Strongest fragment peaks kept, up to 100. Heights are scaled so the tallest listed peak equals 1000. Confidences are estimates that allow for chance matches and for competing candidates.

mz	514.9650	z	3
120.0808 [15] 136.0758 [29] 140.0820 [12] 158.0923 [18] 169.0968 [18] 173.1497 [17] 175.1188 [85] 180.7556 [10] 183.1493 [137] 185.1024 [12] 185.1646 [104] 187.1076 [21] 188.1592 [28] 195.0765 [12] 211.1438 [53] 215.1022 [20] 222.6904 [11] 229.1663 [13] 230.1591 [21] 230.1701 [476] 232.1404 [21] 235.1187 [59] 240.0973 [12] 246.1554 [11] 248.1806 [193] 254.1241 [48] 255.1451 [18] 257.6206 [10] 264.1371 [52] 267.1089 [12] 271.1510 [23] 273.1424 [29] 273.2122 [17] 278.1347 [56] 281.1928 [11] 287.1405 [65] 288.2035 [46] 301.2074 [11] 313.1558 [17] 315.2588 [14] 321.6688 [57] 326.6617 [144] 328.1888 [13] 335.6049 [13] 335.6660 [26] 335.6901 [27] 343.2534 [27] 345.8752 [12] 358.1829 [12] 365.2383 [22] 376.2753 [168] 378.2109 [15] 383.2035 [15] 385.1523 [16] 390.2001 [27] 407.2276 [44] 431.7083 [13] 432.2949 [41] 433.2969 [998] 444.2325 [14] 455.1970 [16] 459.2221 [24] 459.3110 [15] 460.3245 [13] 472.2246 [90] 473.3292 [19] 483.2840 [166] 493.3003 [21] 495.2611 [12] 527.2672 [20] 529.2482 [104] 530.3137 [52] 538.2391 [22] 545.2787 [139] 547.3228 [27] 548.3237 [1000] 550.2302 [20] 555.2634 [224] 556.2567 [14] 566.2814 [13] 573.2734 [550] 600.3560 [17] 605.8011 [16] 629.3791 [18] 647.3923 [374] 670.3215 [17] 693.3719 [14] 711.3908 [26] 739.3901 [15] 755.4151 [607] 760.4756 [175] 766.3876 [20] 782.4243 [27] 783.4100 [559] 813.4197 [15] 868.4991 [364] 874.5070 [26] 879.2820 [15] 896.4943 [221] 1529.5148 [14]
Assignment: NRSNTPILVDGK[TMT6plex]
Estimated confidence: 99%
Modified residues: a TMT 6/10/11-plex tag on K12
Calculated mass: 1541.8728 Da
Matched intensity: 78%
Backbone bonds with an ion: 10 of 11
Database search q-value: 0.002
From protein: Glucose-6-phosphate isomerase (GPI, P06744)
Neutral mass: 1541.873 Da
Peak assignments:
548.3237 y3
433.2969 y2
755.4151 a7
783.4100 b7
573.2734 b5
230.1701 intact tag
647.3923 y4
868.4991 a8
555.2634 b5-18
896.4943 b8
760.4756 y5
376.2753 y1
326.6617 b6-18^2+
545.2787 a5
183.1493 int(PI-28)
472.2246 b4
287.1405 b5^2+
278.1347 b5-18^2+
211.1438 int(PI)
530.3137 y3-18
254.1241 b2-17
335.6660 b6^2+
271.1510 b2
187.1076 int(VD-28)
766.3876 b7-17
215.1022 int(VD)
629.3791 y4-18
670.3215 b6
455.1970 b4-17
383.2035 b7-18^2+
444.2325 a4
328.1888 int(LVD)
358.1829 b3

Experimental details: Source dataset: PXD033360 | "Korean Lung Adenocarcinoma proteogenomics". In terms of species, the sample is from Homo sapiens. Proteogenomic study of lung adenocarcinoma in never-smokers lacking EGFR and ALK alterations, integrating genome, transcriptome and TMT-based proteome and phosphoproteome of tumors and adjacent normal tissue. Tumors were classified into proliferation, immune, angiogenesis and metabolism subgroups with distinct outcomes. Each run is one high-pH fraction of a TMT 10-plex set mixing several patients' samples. Conditions of this sample: material: lung tissue; clinical group: never-smoker lung adenocarcinoma without EGFR or ALK alteration; extract: tryptic peptides, high-pH reversed-phase fraction, global proteome; fraction: 7. The peptides come from proteins digested with trypsin. Instrument = Q Exactive; fragmentation = HCD.